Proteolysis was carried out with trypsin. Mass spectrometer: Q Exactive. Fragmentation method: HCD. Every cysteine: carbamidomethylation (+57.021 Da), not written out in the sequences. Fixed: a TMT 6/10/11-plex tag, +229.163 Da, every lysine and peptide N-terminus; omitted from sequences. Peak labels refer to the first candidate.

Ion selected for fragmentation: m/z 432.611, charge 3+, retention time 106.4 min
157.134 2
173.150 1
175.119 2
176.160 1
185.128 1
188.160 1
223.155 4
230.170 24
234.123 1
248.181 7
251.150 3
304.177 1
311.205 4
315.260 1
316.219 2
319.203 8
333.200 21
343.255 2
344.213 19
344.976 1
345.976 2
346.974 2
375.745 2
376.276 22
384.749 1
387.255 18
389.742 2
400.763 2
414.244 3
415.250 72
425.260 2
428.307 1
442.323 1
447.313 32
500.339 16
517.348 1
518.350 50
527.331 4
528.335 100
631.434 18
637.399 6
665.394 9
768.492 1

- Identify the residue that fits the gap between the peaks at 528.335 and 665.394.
  Peak-to-peak difference 137.059; matches histidine (H), residue mass 137.059.

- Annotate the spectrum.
  376.28 = y1 +K, 447.31 = y2 +A, 518.35 = y3 +A, 631.43 = y4 +L, 316.22 = y4²⁺, 768.49 = y5 +H, 384.75 = y5²⁺, 344.21 = b1 +N, 415.25 = b2 +A, 528.34 = b3 +L, 665.39 = b4 +H, 333.20 = b4²⁺, 389.74 = b5²⁺ +L, 425.26 = b6²⁺ +A, 387.26 = a2, 500.34 = a3, 637.40 = a4, 157.13 = internal AL-CO, 185.13 = internal AL, 223.16 = internal LH-CO, 251.15 = internal LH, 230.17 = cleaved tag

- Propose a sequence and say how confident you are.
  {"NALHLAAK": 0.99}

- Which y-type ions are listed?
  y1, y2, y3, y4 and y5.

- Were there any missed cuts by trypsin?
  There are none.

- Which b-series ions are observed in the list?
  b1, b2, b3, b4, b5 and b6.

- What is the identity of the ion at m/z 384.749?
  At m/z 384.749: y5²⁺, corresponding to the last 5 residues (HLAAK), charge 2+.